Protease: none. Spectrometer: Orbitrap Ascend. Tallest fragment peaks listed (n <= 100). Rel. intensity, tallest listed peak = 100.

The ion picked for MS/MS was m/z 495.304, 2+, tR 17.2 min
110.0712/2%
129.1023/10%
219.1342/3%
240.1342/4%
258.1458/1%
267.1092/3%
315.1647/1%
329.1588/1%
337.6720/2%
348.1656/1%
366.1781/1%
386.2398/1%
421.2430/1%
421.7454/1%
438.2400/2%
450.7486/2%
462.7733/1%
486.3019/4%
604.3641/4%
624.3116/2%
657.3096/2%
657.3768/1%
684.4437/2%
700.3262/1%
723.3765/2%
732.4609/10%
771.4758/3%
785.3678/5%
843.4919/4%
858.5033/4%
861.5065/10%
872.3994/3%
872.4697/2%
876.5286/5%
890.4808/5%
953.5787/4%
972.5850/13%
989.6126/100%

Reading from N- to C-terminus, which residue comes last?
Leucine or isoleucine, symbol L/I.

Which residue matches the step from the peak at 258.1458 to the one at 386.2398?
For a gap of 128.0940, the match is lysine (K), with residue mass 128.0950.

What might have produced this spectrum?
KEKGKISSL [95%]

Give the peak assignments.
219.1342 y(2) | 604.3641 y(6) | 732.4609 y(7) | 861.5065 y(8) | 258.1458 b(2) | 386.2398 b(3) | 684.4437 b(6) | 771.4758 b(7) | 858.5033 b(8) | 843.4919 y(8)-18 | 240.1342 b(2)-18 | 421.2430 b(8)-17^2+ | 486.3019 parent-18^2+ | 315.1647 internal EKG | 421.7454 b(8)-17^2+ isotope
Probably mixed in: HEVPGHQSV [z=2] - 267.1092 b(2) | 366.1781 b(3) | 624.3116 y(6) | 657.3096 b(6) | 723.3765 y(7) | 785.3678 b(7) | 872.3994 b(8)